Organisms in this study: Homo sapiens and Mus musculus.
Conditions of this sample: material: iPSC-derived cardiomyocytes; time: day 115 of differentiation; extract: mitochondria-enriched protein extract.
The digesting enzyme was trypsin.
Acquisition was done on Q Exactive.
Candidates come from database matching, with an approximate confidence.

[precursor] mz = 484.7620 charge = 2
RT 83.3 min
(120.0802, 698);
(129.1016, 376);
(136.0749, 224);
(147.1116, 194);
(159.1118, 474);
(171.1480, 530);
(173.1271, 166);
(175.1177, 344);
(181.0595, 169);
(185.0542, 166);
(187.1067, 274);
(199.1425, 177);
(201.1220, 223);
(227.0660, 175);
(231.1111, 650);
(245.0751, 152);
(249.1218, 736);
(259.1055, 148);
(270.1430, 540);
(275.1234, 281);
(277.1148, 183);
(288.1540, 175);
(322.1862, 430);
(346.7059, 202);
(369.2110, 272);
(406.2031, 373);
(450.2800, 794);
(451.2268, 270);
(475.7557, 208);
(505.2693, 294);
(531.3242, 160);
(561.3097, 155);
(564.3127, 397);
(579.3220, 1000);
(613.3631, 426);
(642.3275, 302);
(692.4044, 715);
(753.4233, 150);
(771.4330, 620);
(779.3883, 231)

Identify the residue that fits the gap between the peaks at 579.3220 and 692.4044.
They sit 113.0824 apart, and that matches leucine or isoleucine (L/I) (residue mass 113.0841).

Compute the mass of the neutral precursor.
967.509 Da, calculated as (m/z − 1.00728) × 2.

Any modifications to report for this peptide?
None.

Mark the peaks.
147.1116 -> y1, 450.2800 -> y3, 579.3220 -> y4, 692.4044 -> y5, 346.7059 -> y5²⁺, 277.1148 -> b2, 129.1016 -> y1-H2O, 561.3097 -> y4-H2O, 259.1055 -> b2-H2O, 249.1218 -> a2, 475.7557 -> parent-H2O²⁺, 120.0802 -> imm(F)

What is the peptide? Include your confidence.
EFLEFRK (prob. 90%)

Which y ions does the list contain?
y1, y3, y4 and y5.

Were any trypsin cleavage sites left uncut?
Total missed: 1 (after R6).